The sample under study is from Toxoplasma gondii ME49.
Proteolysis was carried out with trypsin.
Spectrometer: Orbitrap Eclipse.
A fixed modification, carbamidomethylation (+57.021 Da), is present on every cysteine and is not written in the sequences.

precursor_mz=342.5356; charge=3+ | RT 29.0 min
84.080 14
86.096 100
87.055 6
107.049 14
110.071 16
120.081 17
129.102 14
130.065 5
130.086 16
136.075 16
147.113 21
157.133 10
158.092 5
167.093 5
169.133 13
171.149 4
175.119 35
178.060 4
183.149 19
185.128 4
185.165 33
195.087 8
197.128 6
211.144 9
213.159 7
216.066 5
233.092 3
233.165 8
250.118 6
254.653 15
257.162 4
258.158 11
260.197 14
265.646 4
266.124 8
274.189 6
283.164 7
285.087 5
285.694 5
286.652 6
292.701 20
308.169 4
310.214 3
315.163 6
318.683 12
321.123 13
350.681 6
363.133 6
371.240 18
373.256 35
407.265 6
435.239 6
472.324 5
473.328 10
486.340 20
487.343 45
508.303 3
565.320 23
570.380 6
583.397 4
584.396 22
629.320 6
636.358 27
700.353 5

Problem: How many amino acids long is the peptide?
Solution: It has 9 residues.

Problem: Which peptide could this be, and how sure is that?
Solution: LVLAGHLM[+15.9949]R
Match confidence: 99%

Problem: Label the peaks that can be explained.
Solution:
175.119	y1
435.239	y3
286.652	y4^2
629.320	y5
315.163	y5^2
700.353	y6
350.681	y6^2
213.159	b2
158.092	y1-NH3
258.158	y2-CH4SO
371.240	y3-CH4SO
254.653	y4-CH4SO^2
565.320	y5-CH4SO
283.164	y5-CH4SO^2
636.358	y6-CH4SO
318.683	y6-CH4SO^2
185.165	a2
266.124	internal AGH
308.169	internal GHL
86.096	Imm-L/I
110.071	Imm-H

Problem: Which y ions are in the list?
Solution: y1, y3, y4, y5 and y6.

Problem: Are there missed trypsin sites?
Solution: There are none.

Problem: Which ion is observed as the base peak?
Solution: The identity of the m/z 86.096 peak is Imm-L/I: the immonium ion of leucine or isoleucine.